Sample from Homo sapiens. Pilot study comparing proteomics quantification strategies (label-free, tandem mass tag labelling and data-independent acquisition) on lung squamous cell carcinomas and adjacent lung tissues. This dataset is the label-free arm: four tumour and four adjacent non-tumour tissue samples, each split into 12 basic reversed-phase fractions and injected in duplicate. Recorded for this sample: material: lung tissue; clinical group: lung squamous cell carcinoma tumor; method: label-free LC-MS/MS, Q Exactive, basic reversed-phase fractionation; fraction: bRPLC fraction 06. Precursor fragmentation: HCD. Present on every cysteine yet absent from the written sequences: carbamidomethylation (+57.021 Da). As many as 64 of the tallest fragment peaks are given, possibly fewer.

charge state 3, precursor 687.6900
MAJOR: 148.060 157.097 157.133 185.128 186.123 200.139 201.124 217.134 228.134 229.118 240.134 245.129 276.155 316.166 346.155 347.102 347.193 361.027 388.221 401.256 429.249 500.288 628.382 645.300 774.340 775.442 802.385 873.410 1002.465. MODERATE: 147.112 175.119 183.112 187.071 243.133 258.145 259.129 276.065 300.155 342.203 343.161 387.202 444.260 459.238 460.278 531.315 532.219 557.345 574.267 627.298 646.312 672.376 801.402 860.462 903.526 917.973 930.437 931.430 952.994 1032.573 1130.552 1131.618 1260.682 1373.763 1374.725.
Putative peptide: [Carbamyl]-IADCGKIEVEKPFAIAKE
Chance of being right: 90%
Mods: carbamylation on the N-terminus
Chemical formula: C91H149N23O29S
Calculated mass: 2060.0612 Da
Peaks accounted for: {"148.060": "y1", "276.155": "y2", "347.193": "y3", "460.278": "y4", "531.315": "y5", "775.442": "y7", "388.221": "y7++", "903.526": "y8", "1032.573": "y9", "1260.682": "y11", "1373.763": "y12", "952.994": "y17++", "157.097": "b1", "228.134": "b2", "343.161": "b3", "930.437": "b8", "258.145": "y2-H2O", "259.129": "y2-NH3", "200.139": "a2", "316.166": "internal PFA", "342.203": "internal IEV", "346.155": "internal CGK", "347.102": "internal ADC", "429.249": "internal PFAI", "444.260": "internal KPFA", "459.238": "internal CGKI", "500.288": "internal PFAIA", "628.382": "internal PFAIAK"}